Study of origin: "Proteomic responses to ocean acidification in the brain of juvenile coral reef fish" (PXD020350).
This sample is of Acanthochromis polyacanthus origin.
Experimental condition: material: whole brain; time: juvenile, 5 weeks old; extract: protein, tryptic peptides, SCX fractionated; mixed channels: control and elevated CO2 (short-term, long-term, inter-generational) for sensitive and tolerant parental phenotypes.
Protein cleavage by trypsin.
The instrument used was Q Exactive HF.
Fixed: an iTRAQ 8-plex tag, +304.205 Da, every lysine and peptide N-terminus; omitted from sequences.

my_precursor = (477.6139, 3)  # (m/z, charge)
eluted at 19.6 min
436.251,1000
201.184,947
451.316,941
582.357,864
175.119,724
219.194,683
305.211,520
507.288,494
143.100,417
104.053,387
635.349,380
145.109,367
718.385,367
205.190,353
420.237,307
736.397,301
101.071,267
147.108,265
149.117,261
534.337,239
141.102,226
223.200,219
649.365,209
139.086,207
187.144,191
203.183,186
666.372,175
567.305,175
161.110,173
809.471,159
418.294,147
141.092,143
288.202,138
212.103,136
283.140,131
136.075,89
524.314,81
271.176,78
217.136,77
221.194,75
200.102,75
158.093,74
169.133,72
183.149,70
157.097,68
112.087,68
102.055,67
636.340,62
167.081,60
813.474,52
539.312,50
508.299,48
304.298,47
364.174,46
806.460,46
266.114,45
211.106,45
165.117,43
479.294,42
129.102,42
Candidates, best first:
1. MAQTIMK, 0.99
Monoisotopic mass: 1429.8247 Da; Matched intensity: 39%; Backbone bonds with an ion: 6 of 6; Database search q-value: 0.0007
Annotated peaks: 436.251 is b1 | 451.316 is y1 | 582.357 is y2 | 305.211 is tag ion | 507.288 is b2 | 104.053 is imm. M | 635.349 is b3 | 718.385 is b4-18 | 736.397 is b4 | 101.071 is imm. Q | 479.294 is a2